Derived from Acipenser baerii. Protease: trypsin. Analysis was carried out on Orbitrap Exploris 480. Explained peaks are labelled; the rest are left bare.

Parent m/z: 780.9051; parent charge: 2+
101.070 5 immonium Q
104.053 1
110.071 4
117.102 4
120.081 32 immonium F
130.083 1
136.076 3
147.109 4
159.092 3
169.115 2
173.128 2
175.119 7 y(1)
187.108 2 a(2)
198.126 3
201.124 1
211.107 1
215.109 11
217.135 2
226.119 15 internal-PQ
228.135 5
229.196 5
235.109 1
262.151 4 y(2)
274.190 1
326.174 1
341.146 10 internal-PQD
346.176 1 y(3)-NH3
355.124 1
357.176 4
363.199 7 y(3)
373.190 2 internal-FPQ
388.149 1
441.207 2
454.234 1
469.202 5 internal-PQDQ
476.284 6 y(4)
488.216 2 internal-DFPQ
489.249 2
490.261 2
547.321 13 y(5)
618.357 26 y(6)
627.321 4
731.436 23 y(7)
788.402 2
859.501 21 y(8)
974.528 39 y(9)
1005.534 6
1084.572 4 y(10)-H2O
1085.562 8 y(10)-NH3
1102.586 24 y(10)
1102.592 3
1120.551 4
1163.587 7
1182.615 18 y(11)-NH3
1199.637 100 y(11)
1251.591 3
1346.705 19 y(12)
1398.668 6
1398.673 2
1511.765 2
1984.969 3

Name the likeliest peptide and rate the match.
1. VDFPQDQLAALTSR - 99%
Looks chimeric with: VQELTMQLFMDHQLHSEVR, charge 3, m/z 781.05; its peaks: b(2) 228.135, b(3) 357.176, y(4) 490.261, y(5) 627.321, y(9) 1120.551, y(10) 1251.591, y(16) 1984.969